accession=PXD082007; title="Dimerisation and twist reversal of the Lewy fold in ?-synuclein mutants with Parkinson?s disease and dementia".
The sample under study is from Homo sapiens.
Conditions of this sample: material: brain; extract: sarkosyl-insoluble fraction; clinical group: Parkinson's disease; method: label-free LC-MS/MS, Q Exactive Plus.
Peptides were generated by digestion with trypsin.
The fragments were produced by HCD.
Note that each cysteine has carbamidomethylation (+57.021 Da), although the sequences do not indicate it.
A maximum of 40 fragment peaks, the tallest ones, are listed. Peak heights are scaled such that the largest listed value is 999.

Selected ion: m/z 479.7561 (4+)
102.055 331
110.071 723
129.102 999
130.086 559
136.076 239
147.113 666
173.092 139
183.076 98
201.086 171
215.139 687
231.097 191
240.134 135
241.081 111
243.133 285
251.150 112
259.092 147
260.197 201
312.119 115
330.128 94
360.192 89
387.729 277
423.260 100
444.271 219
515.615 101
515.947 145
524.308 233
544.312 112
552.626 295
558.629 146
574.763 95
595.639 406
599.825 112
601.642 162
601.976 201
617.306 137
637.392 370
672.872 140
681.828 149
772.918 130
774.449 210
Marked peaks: 147.11 y1, 260.20 y2, 423.26 y3, 524.31 y4, 637.39 y5, 774.45 y6, 387.73 y6 2+, 444.27 y7 2+, 544.31 y9 2+, 772.92 y13 2+, 515.62 y13 3+, 558.63 y14 3+, 601.64 y15 3+, 243.13 b2, 129.10 y1-H2O, 130.09 y1-NH3, 599.83 y10-H2O 2+, 215.14 a2, 173.09 int EA-CO, 183.08 int EA-H2O, 201.09 int EA, 231.10 int EE-CO, 241.08 int EE-H2O, 251.15 int LH, 259.09 int EE, 312.12 int EEA-H2O, 330.13 int EEA, 102.06 immonium E, 110.07 immonium H, 136.08 immonium Y, 515.95 y13 3+ isotope, 601.98 y15 3+ isotope
Likeliest peptide: LEEAEKEAELHLTYLK
Probability correct: 99%
Other candidates: none
Formula: C86H138N20O29
Calculated monoisotopic mass: 1914.9939 Da
Mass error: +0.7 ppm
Share of listed intensity explained: 85%
Backbone bonds with an ion: 11 of 15
Protein match: RING finger protein 214 (RNF214, Q8ND24)
Protein's organism: Homo sapiens
Observed mass: 1914.995 Da